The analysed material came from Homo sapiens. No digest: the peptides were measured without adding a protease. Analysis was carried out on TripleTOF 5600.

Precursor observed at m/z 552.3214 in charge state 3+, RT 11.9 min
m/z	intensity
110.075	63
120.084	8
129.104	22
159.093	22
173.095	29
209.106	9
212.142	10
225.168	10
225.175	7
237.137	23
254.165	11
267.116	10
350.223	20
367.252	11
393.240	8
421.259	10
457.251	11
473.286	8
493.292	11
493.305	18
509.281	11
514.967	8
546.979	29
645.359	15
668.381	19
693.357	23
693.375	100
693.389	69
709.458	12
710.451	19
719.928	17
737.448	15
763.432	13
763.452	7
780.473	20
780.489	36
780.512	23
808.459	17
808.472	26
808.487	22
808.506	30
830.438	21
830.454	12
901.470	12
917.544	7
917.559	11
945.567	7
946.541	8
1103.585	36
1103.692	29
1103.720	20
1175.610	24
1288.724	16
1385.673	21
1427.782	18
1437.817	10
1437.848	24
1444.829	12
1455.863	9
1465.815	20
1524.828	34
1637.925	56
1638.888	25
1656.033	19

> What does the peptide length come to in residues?
15 residues long.

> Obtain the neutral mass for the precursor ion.
From (m/z − 1.00728) × 3 we get 1653.942 Da.

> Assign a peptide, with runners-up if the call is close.
LPRIAWAHPRRGAPG, probability 99%

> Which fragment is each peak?
imm. H 110.075, imm. W 159.093, y2 173.095, b3-17 350.223, b3 367.252, y5 457.251, b8(2+) 473.286, y7-17 693.375, a6 709.458, b6 737.448, a7 780.512, b7 808.487, y8-17 830.438, y9-17 901.470, a8 917.559, b8 945.567, y11 1175.610, y12 1288.724, y13-17 1427.782, y13 1444.829, b13-17 1465.815, y14-17 1524.828